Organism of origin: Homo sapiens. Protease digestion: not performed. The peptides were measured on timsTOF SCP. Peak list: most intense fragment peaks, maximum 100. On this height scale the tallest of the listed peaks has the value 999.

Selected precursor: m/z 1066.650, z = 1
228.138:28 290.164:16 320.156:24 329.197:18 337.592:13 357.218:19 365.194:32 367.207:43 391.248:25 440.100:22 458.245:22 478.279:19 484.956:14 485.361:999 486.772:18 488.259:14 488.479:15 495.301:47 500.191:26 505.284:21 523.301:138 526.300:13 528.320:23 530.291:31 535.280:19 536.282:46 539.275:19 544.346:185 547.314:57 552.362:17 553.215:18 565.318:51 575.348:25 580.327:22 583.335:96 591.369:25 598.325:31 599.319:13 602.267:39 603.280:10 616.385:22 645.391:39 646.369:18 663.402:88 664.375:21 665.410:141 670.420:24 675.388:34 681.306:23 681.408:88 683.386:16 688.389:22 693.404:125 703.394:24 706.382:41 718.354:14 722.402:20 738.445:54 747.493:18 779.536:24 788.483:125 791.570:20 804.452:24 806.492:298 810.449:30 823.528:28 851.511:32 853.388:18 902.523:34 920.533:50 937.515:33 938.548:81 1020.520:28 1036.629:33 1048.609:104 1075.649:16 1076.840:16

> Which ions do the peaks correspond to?
y(5) = 544.35; y(6) = 681.41; y(8) = 851.51; y(9) = 938.55; b(5) = 523.30; b(6) = 580.33; b(7) = 693.40; b(8) = 806.49; b(9) = 920.53; y(6)-NH3 = 664.38; b(5)-H2O = 505.28; b(7)-H2O = 675.39; b(8)-H2O = 788.48; b(9)-H2O = 902.52; a(5) = 495.30; a(7) = 665.41; internal-LGHG = 365.19

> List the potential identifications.
KSLGHGLINK
Reliability: firm
Other possibilities: none in contention

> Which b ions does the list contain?
b5, b6, b7, b8 and b9.